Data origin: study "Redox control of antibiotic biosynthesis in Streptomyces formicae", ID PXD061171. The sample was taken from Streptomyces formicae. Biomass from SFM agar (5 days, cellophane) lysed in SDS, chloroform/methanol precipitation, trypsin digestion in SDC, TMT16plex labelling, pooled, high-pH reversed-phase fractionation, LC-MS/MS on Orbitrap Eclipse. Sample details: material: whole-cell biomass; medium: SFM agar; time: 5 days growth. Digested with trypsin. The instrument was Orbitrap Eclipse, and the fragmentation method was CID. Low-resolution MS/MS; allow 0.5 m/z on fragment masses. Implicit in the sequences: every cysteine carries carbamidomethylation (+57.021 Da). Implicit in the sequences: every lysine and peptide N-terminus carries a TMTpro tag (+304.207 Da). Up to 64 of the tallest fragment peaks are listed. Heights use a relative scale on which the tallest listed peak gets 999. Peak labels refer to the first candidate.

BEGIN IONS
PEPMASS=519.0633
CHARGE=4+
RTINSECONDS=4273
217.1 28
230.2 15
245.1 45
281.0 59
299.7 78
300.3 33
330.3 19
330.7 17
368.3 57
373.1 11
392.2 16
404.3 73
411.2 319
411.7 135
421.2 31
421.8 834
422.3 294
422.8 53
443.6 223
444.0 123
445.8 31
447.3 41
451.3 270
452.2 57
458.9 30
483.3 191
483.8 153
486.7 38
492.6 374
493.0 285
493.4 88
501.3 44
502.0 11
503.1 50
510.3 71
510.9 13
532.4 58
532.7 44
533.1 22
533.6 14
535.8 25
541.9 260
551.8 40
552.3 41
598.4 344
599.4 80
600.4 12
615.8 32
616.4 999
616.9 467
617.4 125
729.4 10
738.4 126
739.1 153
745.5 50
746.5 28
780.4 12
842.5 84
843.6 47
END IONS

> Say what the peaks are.
411.2  b5³⁺
421.8  y4²⁺
444.0  b6³⁺
451.3  y1
452.2  y1 isotope
492.6  b7³⁺
541.9  b8³⁺
551.8  b4²⁺
598.4  y2
599.4  y2 isotope
616.4  b5²⁺
738.4  b7²⁺
745.5  y3
746.5  y3 isotope
842.5  y4
843.6  y4 isotope

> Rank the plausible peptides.
HKDLEPFFK
Posterior probability: 99%